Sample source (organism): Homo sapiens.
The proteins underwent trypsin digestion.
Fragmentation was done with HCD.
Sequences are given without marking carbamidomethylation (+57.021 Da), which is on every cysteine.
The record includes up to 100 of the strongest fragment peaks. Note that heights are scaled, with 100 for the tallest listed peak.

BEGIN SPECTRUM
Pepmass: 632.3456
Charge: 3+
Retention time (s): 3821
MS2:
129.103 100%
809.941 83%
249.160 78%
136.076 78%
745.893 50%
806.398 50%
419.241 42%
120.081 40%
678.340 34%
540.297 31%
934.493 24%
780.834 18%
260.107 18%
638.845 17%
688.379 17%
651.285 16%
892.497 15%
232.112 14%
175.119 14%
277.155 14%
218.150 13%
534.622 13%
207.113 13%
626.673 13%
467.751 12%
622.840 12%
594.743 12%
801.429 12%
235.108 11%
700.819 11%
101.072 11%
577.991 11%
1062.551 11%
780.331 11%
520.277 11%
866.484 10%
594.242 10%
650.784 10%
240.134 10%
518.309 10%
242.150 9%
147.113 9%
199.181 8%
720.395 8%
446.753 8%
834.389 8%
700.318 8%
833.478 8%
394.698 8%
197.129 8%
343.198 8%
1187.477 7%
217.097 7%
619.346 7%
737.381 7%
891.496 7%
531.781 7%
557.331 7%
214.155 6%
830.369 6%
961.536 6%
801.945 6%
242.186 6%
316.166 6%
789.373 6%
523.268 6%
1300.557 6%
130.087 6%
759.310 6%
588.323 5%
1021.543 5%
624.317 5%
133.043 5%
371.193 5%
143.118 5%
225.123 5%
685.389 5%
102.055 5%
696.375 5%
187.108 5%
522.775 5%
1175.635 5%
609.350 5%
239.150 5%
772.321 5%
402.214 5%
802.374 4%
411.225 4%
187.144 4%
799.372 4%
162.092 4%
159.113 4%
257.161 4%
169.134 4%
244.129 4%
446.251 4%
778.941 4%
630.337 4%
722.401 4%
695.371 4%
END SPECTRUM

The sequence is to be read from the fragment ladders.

For precursor m/z 632.3456 and charge 3+: neutral mass 1894.015 Da.

y ladder, read from the C-terminal end, beginning with water plus a proton (19.018):
y1 175.119: +156.101 = R
y3 419.241: +244.122 = possibly F + P, or L/I + M (order not shown)
y4 518.309: +99.068 = V
y5 678.340: +160.031 = C(+57.02)
y6 806.398: +128.058 = Q
y7 934.493: +128.095 = K
y8 1062.551: +128.058 = Q
y9 1175.635: +113.084 = L/I
Subtracting the last y ion from MH+: 719.39 = an open gap

b ladder from the N-terminus, baseline proton = 1.007:
b2 277.155: +276.148 = possibly L/I + Y (order not shown)
b4 520.277: +243.122 = possibly D + K, or R + S (order not shown)
b5 619.346: +99.069 = V
b6 720.395: +101.049 = T
b7 833.478: +113.083 = L/I
b8 961.536: +128.058 = Q

The steps fix [gap 276.148][gap 243.122]VTLQKQCV[gap 244.122]R, where a mass stands for residues that they leave open. L is written for L/I.

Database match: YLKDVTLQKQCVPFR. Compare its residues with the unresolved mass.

YL weighs 276.147, for the gap of 276.148.
KD weighs 243.122, for the gap of 243.122.
PF weighs 244.121, for the gap of 244.122.
Calculated mass 1894.013 Da; observed 1894.015 Da.

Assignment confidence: 99%
Peak labels: 175.119 is y1, 419.241 is y3, 518.309 is y4, 678.340 is y5, 806.398 is y6, 934.493 is y7, 467.751 is y7(2+), 1062.551 is y8, 531.781 is y8(2+), 1175.635 is y9, 588.323 is y9(2+), 638.845 is y10(2+), 688.379 is y11(2+), 745.893 is y12(2+), 809.941 is y13(2+), 540.297 is y13(3+), 866.484 is y14(2+), 577.991 is y14(3+), 277.155 is b2, 520.277 is b4, 619.346 is b5, 720.395 is b6, 833.478 is b7, 961.536 is b8, 609.350 is b10(2+), 402.214 is y3-NH3, 789.373 is y6-NH3, 523.268 is y8-NH3(2+), 630.337 is y10-NH3(2+), 737.381 is y12-NH3(2+), 801.429 is y13-NH3(2+), 249.160 is a2, 626.673 is precursor-NH3(3+), 169.134 is internal VP-CO, 197.129 is internal VP, 214.155 is internal LQ-CO, 232.112 is internal CV-CO, 242.150 is internal LQ, 242.186 is internal LK, 244.129 is internal KD, 257.161 is internal QK, 260.107 is internal CV, 343.198 is internal KDV, 101.072 is imm. Q, 120.081 is imm. F, 133.043 is imm. C(cam), 136.076 is imm. Y